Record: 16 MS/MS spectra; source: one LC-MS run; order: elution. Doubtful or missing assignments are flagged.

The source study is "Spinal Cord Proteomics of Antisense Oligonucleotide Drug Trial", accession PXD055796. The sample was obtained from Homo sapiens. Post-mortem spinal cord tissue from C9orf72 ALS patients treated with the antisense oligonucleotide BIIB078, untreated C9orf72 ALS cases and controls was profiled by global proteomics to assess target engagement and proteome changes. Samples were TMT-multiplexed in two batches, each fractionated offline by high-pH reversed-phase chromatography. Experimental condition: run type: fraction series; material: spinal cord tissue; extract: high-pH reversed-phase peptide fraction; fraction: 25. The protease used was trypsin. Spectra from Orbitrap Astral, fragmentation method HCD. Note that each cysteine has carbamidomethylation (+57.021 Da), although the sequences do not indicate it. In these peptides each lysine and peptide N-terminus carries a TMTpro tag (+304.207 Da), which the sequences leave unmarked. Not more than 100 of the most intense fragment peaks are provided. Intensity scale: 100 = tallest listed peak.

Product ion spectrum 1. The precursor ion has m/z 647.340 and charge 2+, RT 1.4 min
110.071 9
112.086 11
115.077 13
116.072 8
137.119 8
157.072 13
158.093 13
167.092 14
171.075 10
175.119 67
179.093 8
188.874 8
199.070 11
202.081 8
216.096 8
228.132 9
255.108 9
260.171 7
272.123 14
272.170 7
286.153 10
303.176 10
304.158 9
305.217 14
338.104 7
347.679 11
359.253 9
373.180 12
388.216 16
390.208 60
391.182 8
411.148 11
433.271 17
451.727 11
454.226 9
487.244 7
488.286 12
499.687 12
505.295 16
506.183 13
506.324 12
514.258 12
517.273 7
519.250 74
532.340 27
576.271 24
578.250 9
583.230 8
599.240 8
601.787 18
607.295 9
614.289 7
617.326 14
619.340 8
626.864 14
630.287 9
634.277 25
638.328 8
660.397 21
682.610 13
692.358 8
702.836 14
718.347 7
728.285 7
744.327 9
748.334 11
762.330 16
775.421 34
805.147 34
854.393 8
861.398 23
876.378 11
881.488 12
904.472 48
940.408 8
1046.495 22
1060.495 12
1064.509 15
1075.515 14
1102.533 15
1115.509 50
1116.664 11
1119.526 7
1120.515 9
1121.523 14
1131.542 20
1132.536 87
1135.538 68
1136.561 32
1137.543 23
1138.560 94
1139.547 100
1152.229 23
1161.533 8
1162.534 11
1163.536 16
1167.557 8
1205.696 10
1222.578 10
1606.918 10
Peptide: QVQDESQR (confidence 99%)
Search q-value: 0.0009 | Protein match: Plectin (PLEC, Q15149) | Position in protein: 1639-1646 | Protein's organism: Homo sapiens
Ion assignments:
112.09: imm. R-17
158.09: y1-17
175.12: y1
286.15: y2-17
303.18: y2
373.18: y3-17
390.21: y3
433.27: b1
519.25: y4
532.34: b2
634.28: y5
638.33: p-18^2+
660.40: b3
744.33: y6-18
762.33: y6
775.42: b4
861.40: y7
904.47: b5
1102.53: b7-17

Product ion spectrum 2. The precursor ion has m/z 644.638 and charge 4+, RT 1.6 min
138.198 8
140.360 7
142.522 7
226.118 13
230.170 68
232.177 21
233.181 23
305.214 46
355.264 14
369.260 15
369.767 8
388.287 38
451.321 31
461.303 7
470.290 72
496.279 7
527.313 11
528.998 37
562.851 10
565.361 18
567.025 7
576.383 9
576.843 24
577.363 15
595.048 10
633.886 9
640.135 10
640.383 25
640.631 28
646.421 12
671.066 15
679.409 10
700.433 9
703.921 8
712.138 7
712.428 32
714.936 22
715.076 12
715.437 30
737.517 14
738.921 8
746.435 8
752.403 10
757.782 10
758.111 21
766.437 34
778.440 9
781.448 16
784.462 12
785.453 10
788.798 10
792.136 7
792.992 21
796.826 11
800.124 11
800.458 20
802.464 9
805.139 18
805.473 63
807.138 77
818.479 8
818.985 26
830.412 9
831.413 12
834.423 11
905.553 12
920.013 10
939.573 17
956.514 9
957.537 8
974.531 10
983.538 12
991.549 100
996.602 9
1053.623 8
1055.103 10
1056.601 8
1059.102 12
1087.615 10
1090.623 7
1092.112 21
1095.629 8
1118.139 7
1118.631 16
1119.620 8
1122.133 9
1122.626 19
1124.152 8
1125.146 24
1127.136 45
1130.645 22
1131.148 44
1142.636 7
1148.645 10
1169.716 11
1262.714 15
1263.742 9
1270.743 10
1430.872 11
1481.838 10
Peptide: KSDGGVKPQSNNK (confidence 99%)
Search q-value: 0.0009 | Protein match: Isoform 9 of Calcium/calmodulin-dependent protein kinase type II subunit gamma (CAMK2G, Q13555-9) | Position in protein: 324-336 | Protein's organism: Homo sapiens
Ion assignments:
305.21: whole tag
369.26: b1^2+
451.32: y1
470.29: b3^2+
496.28: y6^2+
527.31: b5^2+
529.00: b7^3+
565.36: y2
576.84: b6^2+
640.14: p-18^4+
640.38: p-17^4+
640.63: p-17^4+ isotope
646.42: GGVK internal
671.07: b11^3+
679.41: y3
703.92: y7-17^2+
712.43: y7^2+
737.52: b1
766.44: y4
792.99: b7^2+
818.99: y10^2+
905.55: b9^2+
920.01: y12^2+
939.57: b3
974.53: y6-17
991.55: y6
996.60: b4
1053.62: b5

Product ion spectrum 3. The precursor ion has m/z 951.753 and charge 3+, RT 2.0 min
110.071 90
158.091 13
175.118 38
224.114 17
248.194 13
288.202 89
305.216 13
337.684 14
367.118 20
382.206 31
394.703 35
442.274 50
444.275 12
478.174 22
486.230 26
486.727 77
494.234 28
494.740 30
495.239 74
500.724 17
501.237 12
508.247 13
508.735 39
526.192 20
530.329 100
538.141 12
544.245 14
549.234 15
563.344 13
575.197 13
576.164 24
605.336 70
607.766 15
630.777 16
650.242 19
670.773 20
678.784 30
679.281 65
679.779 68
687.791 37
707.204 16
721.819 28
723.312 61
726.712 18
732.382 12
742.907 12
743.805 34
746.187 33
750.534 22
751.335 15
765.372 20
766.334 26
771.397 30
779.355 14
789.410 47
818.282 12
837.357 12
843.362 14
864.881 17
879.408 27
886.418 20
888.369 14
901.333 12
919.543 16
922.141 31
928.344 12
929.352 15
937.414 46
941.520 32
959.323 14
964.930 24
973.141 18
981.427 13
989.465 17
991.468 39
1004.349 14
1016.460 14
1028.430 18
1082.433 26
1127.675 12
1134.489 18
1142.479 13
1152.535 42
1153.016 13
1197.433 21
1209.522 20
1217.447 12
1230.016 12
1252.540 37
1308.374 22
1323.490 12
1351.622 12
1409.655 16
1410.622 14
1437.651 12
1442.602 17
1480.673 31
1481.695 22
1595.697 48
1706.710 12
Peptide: HYCNHNEDAGVTCSDGSDLELR (confidence 99%)
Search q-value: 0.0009 | Protein match: Scavenger receptor cysteine-rich type 1 protein M130 (CD163, Q86VB7) | Position in protein: 353-374 | Protein's organism: Homo sapiens
Ion assignments:
110.07: imm. H
158.09: y1-17
175.12: y1
288.20: y2
305.22: whole tag
442.27: b1
508.74: b5^2+
530.33: y4
605.34: b2
678.78: b8-18^2+
679.28: b8-17^2+
679.78: b8-17^2+ isotope
687.79: b8^2+
723.31: b9^2+
732.38: y6
765.37: b3
771.40: y7-18
789.41: y7
843.36: b12-17^2+
879.41: b4
886.42: y8-18
991.47: y9
1016.46: b5
1252.54: y11
1351.62: y12
1706.71: y16-17

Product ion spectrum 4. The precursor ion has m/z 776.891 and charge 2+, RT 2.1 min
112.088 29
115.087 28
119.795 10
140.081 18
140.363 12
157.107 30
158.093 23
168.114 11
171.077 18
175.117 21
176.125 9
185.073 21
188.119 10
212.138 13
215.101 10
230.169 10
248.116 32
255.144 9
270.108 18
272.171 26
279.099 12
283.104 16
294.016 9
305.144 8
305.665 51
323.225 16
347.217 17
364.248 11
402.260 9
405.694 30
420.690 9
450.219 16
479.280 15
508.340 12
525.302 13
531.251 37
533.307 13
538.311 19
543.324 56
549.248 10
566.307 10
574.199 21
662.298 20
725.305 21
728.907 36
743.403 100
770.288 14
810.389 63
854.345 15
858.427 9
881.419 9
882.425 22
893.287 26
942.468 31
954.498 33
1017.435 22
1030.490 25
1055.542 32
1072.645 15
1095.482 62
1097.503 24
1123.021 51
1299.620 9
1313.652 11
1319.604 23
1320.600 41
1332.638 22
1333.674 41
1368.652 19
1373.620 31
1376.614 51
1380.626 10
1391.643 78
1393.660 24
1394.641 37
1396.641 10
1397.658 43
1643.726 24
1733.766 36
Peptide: SSSEDAESLAPR (confidence 99%)
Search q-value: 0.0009 | Protein match: La-related protein 7 (LARP7, Q4G0J3) | Position in protein: 298-309 | Protein's organism: Homo sapiens
Ion assignments:
112.09: imm. R-17
157.11: y1-18
158.09: y1-17
175.12: y1
255.14: y2-17
272.17: y2
364.25: a1
479.28: b2
538.31: a3
543.32: y5
566.31: b3
743.40: y7
810.39: b5
858.43: y8
881.42: b6
1097.50: b8

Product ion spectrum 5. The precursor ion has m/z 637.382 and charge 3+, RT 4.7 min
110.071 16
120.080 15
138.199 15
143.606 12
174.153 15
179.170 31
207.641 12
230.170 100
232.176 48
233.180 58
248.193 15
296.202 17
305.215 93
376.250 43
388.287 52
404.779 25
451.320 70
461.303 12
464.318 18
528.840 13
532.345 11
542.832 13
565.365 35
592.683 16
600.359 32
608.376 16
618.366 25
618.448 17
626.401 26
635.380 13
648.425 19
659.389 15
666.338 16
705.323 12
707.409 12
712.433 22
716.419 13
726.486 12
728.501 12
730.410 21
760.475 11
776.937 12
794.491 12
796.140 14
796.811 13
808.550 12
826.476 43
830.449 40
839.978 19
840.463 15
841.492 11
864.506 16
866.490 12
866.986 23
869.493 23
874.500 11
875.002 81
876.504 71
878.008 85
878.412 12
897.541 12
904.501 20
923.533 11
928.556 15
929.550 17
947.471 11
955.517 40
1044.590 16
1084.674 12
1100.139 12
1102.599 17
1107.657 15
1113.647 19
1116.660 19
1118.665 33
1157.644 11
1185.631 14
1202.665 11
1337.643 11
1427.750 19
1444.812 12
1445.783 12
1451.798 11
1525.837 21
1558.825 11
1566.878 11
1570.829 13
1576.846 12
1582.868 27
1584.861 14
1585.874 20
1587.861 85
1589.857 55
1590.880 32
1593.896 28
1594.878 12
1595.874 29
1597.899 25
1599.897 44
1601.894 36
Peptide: AKFENFNK (confidence 99%)
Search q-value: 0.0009 | Protein match: Neurofascin (NFASC, O94856) | Position in protein: 292-299 | Protein's organism: Homo sapiens
Ion assignments:
120.08: imm. F
305.22: whole tag
376.25: b1
404.78: b2^2+
451.32: y1
542.83: b4^2+
565.37: y2
712.43: y3
730.41: b7^2+
808.55: b2
826.48: y4
955.52: y5
1084.67: b4
1102.60: y6

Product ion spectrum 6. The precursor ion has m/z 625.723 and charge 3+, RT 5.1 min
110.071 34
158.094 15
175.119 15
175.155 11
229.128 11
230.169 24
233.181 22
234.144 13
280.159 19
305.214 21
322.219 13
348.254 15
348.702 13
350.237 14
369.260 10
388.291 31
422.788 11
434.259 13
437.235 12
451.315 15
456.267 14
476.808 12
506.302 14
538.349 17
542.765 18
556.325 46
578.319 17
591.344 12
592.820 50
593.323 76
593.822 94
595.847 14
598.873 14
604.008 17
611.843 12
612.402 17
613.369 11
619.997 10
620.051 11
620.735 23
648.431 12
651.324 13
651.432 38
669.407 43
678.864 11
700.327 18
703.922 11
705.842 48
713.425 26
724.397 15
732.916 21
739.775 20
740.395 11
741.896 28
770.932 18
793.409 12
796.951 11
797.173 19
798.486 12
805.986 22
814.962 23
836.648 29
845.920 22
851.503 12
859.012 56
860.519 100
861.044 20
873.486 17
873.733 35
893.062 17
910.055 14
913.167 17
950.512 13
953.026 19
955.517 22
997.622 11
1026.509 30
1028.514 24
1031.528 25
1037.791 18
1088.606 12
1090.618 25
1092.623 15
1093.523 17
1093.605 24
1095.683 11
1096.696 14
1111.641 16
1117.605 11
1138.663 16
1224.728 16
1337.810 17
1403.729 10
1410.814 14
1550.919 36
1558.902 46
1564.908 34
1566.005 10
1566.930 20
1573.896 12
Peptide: KNEMLLSK (confidence 75%); alternatively EMKNLLSK (confidence 15%)
The evidence is split between these peptides.
Ion assignments (top candidate):
305.21: whole tag
369.26: b1^2+
451.32: y1
538.35: y2
556.33: b4^2+
620.05: p-17^3+
651.43: y3
669.41: b6^2+
703.92: b7-18^2+
1111.64: b4
1138.66: y7
1224.73: b5
1337.81: b6

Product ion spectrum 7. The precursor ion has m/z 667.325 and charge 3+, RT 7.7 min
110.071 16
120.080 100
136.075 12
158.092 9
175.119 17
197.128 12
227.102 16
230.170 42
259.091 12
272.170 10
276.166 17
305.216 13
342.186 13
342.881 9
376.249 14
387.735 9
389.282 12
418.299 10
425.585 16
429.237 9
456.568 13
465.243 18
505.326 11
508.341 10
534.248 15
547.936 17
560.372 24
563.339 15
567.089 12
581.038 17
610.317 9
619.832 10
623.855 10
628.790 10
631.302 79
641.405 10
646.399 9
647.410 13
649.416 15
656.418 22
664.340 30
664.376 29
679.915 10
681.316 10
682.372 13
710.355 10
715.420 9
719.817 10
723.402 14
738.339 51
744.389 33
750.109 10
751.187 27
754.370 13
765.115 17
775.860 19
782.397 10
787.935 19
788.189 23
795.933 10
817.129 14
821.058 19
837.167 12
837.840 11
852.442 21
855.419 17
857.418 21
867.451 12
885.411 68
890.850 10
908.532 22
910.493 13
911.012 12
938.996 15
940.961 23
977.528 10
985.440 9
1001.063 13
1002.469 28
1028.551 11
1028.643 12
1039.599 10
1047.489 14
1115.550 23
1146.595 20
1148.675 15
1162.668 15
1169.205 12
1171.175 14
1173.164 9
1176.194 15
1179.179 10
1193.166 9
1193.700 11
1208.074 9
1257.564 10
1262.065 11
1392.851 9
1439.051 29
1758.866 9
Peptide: CESGFIEELPEETR (confidence 99%)
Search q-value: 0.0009 | Protein match: E3 ubiquitin-protein ligase RNF126 (RNF126, Q9BV68) | Position in protein: 32-45 | Protein's organism: Homo sapiens
Ion assignments:
120.08: imm. F
158.09: y1-17
175.12: y1
276.17: y2
465.24: b1
534.25: y4
631.30: y5
681.32: b3
738.34: b4
744.39: y6
855.42: y7-18
885.41: b5
985.44: y8-17
1002.47: y8
1115.55: y9

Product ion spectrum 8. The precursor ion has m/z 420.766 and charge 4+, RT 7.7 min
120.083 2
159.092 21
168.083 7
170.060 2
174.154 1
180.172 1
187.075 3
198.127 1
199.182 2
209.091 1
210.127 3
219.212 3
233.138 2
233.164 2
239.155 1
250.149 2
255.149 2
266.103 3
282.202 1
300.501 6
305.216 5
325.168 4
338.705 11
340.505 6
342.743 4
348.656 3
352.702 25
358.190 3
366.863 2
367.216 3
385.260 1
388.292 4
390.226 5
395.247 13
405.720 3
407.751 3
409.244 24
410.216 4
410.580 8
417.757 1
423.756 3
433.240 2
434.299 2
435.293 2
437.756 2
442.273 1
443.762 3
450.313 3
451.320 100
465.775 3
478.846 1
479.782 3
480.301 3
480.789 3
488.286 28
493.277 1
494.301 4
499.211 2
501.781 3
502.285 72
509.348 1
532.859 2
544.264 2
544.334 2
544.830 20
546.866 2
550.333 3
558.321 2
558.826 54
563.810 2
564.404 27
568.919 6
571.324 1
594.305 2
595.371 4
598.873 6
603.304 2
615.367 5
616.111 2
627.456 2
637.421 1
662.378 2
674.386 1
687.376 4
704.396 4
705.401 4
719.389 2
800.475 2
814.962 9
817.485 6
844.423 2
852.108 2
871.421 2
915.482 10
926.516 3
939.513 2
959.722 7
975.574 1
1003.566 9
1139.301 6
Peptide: RNEIWLLK (confidence 95%)
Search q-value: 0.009 | Protein match: Heme-binding protein 1 (HEBP1, Q9NRV9) | Position in protein: 181-188 | Protein's organism: Homo sapiens
Ion assignments:
159.09: imm. W
305.22: whole tag
352.70: b3^2+
409.24: b4^2+
434.30: y1-17
451.32: y1
493.28: b5-18^2+
502.29: b5^2+
544.83: y6-17^2+
558.32: b2-17
558.83: b6^2+
564.40: y2
615.37: b7^2+
687.38: b3-17
704.40: b3
817.49: b4
975.57: a5
1003.57: b5

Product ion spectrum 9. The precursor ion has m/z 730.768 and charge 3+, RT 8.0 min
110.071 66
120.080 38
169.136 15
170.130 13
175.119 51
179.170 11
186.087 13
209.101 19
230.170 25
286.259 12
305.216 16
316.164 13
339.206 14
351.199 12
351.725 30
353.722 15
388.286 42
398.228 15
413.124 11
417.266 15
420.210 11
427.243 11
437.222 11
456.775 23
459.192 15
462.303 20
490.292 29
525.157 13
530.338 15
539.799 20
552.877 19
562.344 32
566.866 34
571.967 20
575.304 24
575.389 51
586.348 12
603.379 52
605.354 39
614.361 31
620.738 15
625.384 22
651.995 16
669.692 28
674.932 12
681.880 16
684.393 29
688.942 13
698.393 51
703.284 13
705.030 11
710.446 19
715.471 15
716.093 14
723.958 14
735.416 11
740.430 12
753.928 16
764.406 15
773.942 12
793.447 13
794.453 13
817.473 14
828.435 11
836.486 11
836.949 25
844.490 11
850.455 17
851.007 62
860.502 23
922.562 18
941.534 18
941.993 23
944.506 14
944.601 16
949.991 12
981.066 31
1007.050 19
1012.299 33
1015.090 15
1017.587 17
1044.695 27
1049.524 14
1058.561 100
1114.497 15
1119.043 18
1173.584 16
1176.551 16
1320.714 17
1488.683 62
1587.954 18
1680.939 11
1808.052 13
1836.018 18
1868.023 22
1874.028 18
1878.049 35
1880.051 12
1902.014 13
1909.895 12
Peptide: GQLPKPFAEGPLATR (confidence 99%)
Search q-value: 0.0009 | Protein match: Alpha-1,2-mannosyltransferase ALG9 (ALG9, Q9H6U8) | Position in protein: 496-510 | Protein's organism: Homo sapiens
Ion assignments:
120.08: imm. F
175.12: y1
305.22: whole tag
316.16: PFA internal
462.30: a2
490.29: b2
566.87: b5^2+
575.39: a3
586.35: b3-17
603.38: b3
614.36: y6
688.94: b7^2+
794.45: y12^2+
817.47: b10^2+
851.01: y13^2+
922.56: b12^2+
1058.56: y10

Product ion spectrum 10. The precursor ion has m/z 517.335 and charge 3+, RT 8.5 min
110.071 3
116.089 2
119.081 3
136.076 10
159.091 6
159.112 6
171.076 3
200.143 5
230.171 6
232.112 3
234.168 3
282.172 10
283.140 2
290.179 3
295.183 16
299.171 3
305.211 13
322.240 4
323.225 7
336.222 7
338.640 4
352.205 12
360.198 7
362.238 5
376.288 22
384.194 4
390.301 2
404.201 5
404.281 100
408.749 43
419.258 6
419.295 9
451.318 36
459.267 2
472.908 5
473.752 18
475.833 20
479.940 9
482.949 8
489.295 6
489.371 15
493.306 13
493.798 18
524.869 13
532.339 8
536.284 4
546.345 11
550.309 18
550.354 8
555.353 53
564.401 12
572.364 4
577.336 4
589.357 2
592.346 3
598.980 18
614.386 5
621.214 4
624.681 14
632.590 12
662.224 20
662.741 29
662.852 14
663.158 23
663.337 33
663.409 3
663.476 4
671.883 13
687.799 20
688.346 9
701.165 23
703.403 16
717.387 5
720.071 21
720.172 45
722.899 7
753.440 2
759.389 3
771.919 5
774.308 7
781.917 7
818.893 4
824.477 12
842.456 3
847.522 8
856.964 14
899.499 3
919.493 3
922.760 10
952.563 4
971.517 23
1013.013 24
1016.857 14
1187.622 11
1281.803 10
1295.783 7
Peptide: NAVNLAVLK (confidence 90%)
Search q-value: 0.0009
Ion assignments:
305.21: whole tag
419.26: b1
451.32: y1
564.40: y2
589.36: b3
663.48: y3
703.40: b4

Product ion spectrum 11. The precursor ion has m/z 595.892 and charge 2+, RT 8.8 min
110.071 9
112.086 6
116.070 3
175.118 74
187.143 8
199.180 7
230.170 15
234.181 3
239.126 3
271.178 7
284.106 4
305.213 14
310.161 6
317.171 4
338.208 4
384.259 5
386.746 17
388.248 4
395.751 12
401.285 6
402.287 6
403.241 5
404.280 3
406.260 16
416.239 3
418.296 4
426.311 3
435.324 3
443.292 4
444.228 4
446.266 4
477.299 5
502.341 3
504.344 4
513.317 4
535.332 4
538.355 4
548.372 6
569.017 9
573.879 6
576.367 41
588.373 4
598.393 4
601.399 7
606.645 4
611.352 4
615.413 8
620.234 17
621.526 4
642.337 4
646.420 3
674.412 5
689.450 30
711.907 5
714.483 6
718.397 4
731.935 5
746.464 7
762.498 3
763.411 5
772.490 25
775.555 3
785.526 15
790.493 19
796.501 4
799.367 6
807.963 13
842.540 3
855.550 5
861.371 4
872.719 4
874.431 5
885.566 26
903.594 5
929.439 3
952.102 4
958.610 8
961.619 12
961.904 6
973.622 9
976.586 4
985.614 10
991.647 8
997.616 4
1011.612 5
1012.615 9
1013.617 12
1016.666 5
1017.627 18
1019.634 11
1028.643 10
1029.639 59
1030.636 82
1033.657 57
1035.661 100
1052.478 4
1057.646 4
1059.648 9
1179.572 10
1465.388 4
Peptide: TAVLTLIR (confidence 99%)
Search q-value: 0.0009 | Protein match: Transforming acidic coiled-coil-containing protein 1 (TACC1, O75410) | Position in protein: 604-611 | Protein's organism: Homo sapiens
Ion assignments:
112.09: imm. R-17
175.12: y1
271.18: y2-17
305.21: whole tag
384.26: y3-17
401.29: y3
406.26: b1
477.30: b2
502.34: y4
548.37: a3
576.37: b3
598.39: y5-17
615.41: y5
689.45: b4
714.48: y6
762.50: a5
772.49: b5-18
785.53: y7
790.49: b5
885.57: b6-18
903.59: b6
1016.67: b7

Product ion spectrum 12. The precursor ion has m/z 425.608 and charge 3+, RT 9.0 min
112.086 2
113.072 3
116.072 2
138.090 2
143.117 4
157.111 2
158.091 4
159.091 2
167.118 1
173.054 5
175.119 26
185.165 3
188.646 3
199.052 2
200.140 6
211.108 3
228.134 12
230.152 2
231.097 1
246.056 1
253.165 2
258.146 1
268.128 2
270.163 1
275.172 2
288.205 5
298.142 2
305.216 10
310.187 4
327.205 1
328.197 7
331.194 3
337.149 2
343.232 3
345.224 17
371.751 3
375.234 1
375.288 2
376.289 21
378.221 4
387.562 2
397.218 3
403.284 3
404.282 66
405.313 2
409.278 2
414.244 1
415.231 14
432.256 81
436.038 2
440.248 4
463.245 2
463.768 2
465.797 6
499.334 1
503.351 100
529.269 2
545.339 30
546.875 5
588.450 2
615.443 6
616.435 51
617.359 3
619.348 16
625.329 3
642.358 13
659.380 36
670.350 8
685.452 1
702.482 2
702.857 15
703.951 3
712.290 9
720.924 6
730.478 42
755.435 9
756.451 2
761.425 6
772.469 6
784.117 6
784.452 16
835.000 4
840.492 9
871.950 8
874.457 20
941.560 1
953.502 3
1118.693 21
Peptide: VVINISGLR (confidence 99%)
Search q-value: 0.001
Ion assignments:
112.09: imm. R-17
158.09: y1-17
175.12: y1
200.14: IN-28 internal
228.13: IN internal
258.15: ISG internal
288.21: y2
305.22: whole tag
327.21: VIN internal
328.20: y3-17
345.22: y3
376.29: a1
378.22: y7-17^2+
404.28: b1
414.24: y4-18
415.23: y4-17
432.26: y4
503.35: b2
545.34: y5
616.44: b3
642.36: y6-17
659.38: y6
702.48: a4
730.48: b4
755.44: y7-17
772.47: y7

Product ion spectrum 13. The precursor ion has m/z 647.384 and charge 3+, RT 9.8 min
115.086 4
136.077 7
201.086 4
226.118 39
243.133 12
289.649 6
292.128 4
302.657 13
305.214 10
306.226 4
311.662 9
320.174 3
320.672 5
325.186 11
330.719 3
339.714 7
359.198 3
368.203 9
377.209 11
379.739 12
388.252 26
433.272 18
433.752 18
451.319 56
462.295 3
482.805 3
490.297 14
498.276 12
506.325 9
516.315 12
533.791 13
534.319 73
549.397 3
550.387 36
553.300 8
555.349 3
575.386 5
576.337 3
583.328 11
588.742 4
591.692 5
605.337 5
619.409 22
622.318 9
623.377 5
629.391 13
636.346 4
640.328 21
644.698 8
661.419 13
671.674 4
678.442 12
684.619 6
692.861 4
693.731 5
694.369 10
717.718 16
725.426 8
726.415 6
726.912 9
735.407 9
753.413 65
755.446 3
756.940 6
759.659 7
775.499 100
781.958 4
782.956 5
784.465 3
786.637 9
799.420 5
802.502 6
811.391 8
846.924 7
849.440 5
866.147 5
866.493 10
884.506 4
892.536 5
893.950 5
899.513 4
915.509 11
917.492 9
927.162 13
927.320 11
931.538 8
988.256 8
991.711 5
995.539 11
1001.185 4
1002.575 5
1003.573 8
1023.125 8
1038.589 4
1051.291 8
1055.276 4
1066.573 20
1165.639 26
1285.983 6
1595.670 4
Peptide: M(ox)TSILEAVPQVK (confidence 99%)
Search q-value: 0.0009 | Protein match: GMP reductase 1 (GMPR, P36959) | Position in protein: 113-124 | Protein's organism: Homo sapiens
Ion assignments:
305.21: whole tag
325.19: VPQ internal
379.74: y4-17^2+
388.25: y4^2+
451.32: y1
550.39: y2
553.30: b2
622.32: b3-18
640.33: b3
661.42: y3-17
678.44: y3
735.41: b4-18
753.41: b4
775.50: y4
802.50: b5-64
866.49: b5
931.54: b6-64
995.54: b6
1002.58: b7-64
1066.57: b7
1165.64: b8

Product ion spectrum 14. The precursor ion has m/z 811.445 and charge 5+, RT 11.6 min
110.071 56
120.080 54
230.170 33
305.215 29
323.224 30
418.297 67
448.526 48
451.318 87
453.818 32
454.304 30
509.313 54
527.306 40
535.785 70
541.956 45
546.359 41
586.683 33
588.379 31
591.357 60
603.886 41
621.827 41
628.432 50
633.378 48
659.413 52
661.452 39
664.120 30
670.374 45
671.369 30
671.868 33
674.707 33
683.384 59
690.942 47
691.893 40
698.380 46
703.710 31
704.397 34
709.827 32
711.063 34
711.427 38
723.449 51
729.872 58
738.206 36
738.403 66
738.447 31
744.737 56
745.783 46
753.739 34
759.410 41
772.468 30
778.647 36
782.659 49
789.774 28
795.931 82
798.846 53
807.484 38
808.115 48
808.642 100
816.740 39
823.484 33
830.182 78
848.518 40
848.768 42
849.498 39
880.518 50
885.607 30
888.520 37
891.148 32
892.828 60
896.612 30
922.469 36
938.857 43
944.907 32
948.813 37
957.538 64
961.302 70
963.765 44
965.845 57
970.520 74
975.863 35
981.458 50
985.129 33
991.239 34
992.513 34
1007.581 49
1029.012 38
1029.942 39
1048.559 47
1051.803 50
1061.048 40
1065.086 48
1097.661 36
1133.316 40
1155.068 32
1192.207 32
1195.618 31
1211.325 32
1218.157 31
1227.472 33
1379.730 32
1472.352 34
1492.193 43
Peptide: KVADALTNAVAHVDDM(ox)PNALSALSDLHAHK (confidence 90%)
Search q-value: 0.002 | Protein match: Hemoglobin subunit alpha (HBA1, P69905) | Position in protein: 62-91 | Protein's organism: Homo sapiens
Ion assignments:
110.07: imm. H
305.22: whole tag
451.32: y1
588.38: y2
603.89: b6^2+
659.41: y3
683.38: y10-17^2+
691.89: y10^2+
711.43: b8^2+
738.45: b9-17^2+
759.41: b16^3+
823.48: b11-17^2+
891.15: b20^3+
1007.58: b14^2+
1065.09: b15^2+
1379.73: b21^2+

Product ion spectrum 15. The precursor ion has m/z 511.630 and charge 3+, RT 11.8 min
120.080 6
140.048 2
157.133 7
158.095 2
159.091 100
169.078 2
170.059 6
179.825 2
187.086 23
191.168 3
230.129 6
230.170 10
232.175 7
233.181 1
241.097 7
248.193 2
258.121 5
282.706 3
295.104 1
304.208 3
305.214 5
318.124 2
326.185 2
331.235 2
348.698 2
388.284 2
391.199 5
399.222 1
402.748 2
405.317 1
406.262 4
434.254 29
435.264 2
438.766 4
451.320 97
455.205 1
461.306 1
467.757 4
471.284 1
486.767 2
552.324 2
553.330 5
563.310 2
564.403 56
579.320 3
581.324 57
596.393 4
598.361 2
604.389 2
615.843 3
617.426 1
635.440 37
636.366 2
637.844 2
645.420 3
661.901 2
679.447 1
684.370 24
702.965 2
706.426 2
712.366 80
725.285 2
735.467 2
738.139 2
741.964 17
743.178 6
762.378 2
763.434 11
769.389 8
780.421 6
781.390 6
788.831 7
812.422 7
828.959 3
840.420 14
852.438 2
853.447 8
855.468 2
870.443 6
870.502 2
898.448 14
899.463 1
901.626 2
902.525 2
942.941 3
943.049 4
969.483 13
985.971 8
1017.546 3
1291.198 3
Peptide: EFMWALK (confidence 95%)
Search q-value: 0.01 | Protein match: Myotrophin (MTPN, P58546) | Position in protein: 5-11 | Protein's organism: Homo sapiens
Ion assignments:
120.08: imm. F
159.09: imm. W
230.13: WA-28 internal
258.12: WA internal
282.71: y2^2+
305.21: whole tag
318.12: MW internal
402.75: y4-17^2+
406.26: a1
434.25: b1
451.32: y1
553.33: a2
563.31: b2-18
564.40: y2
581.32: b2
617.43: y3-18
635.44: y3
684.37: a3
712.37: b3
898.45: b4
969.48: b5

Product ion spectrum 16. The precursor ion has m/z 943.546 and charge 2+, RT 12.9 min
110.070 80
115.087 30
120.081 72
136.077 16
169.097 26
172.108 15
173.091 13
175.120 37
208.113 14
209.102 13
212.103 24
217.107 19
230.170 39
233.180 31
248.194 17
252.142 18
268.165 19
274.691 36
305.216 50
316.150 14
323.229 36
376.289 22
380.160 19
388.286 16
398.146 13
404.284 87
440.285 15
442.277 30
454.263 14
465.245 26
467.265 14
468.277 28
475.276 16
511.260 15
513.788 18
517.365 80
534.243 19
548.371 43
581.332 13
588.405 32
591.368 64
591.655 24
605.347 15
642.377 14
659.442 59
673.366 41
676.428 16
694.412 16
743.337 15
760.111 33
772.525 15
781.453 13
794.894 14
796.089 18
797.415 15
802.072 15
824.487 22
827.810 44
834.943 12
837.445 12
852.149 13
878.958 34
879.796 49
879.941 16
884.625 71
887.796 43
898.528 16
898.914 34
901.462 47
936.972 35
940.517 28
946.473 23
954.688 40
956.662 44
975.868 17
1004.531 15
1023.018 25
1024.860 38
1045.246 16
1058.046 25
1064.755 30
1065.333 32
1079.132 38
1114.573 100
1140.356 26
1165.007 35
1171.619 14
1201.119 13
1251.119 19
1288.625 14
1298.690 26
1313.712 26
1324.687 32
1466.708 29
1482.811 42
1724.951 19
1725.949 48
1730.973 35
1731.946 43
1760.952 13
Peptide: VLAALPAAELVQACR (confidence 99%)
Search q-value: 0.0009 | Protein match: F-box only protein 2 (FBXO2, Q9UK22) | Position in protein: 58-72 | Protein's organism: Homo sapiens
Ion assignments:
175.12: y1
305.22: whole tag
376.29: a1
404.28: b1
517.37: b2
534.24: y4
588.41: b3
659.44: b4
772.53: b5
946.47: y8
1114.57: y10
1298.69: y12
1482.81: y14